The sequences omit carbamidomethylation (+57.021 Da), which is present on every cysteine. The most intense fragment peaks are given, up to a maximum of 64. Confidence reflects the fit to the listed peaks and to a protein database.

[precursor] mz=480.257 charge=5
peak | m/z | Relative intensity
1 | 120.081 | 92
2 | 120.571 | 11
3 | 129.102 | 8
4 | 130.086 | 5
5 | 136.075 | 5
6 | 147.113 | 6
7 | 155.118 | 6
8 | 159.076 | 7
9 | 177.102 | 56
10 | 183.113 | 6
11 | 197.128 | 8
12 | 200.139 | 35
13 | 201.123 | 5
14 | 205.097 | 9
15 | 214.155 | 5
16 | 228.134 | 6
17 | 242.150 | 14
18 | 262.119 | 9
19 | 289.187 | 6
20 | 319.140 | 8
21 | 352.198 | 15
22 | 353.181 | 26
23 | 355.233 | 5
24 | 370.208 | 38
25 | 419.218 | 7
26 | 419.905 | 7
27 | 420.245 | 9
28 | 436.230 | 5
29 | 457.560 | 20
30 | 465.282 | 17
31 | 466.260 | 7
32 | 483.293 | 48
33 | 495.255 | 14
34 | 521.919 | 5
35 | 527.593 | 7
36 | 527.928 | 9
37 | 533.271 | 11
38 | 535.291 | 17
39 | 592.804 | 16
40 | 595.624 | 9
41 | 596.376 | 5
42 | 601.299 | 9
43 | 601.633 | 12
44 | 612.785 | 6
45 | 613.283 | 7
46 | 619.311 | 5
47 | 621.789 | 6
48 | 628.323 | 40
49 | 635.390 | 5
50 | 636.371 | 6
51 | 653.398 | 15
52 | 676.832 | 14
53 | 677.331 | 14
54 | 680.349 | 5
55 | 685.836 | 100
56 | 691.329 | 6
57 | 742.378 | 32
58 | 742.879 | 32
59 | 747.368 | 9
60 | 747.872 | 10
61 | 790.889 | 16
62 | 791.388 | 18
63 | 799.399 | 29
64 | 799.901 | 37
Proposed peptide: QLQLLGFNIDADTEKREHAAK
Reliability: 0.99
Mods: none
Calculated mass: 2396.2448 Da
Cleavages seen: 14 of 20
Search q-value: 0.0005
Protein match: Mitotic chromosome and X-chromosome-associated protein mix-1 (mix-1, Q09591)
Precursor neutral mass: 2396.249 Da
Marked peaks: 120.081 is F immonium, 129.102 is y1-18, 130.086 is y1-17, 147.113 is y1, 177.102 is internal-GF-28, 200.139 is y2-18, 201.123 is y2-17, 205.097 is internal-GF, 214.155 is a2, 228.134 is internal-NI, 242.150 is b2, 262.119 is internal-FN, 289.187 is y3, 319.140 is internal-GFN, 352.198 is b3-18, 353.181 is b3-17, 355.233 is internal-LQL, 370.208 is b3, 419.218 is y11^3, 420.245 is y7^2, 457.560 is y12^3, 465.282 is b4-18, 483.293 is b4, 495.255 is y13^3, 533.271 is y14^3, 535.291 is y9^2, 592.804 is y10^2, 596.376 is b5, 601.299 is y16^3, 601.633 is y16^3 M+1, 619.311 is y11-18^2, 628.323 is y11^2, 635.390 is b6-18, 636.371 is b6-17, 653.398 is b6, 676.832 is y12-18^2, 677.331 is y12-18^2 M+1, 685.836 is y12^2, 742.378 is y13^2, 742.879 is y13^2 M+1, 790.889 is y14-17^2, 791.388 is y14-17^2 M+1, 799.399 is y14^2, 799.901 is y14^2 M+1

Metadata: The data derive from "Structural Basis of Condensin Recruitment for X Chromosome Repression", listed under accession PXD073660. Organism(s): Caenorhabditis elegans. The protease here was trypsin. Run on Orbitrap Ascend.